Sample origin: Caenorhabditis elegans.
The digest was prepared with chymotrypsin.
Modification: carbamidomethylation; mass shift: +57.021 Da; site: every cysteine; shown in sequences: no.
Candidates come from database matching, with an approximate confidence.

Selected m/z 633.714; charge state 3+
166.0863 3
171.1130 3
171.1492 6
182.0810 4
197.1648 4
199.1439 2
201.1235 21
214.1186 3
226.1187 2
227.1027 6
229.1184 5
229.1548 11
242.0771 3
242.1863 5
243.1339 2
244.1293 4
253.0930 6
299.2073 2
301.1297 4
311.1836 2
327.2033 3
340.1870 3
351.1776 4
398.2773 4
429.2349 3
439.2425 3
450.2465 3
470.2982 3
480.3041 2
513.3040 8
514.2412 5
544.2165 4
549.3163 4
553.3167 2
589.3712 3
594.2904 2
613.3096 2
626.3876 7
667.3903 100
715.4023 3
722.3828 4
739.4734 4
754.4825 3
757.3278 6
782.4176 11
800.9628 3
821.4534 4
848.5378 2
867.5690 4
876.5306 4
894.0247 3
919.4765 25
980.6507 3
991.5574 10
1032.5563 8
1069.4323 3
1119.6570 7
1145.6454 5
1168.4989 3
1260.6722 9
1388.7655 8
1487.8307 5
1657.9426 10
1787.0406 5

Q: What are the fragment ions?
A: 229.1548 [y2], 667.3903 [y7], 782.4176 [y8], 919.4765 [y9], 1032.5563 [y10], 1145.6454 [y11], 1260.6722 [y12], 1388.7655 [y13], 1487.8307 [y14], 800.9628 [y15^2], 1657.9426 [y16], 553.3167 [y16^3], 242.1863 [b2], 299.2073 [b3], 754.4825 [b7], 867.5690 [b8], 980.6507 [b9], 171.1130 [GL internal], 201.1235 [DI-CO internal], 226.1187 [GAP internal], 229.1184 [DI internal], 244.1293 [KD internal], 253.0930 [HD internal], 311.1836 [PGR internal], 398.2773 [KGLV internal], 439.2425 [PGRGA internal], 470.2982 [KDII internal]

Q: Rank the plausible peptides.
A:
#1 IKGLVKDIIHDPGRGAPL (confidence 0.90)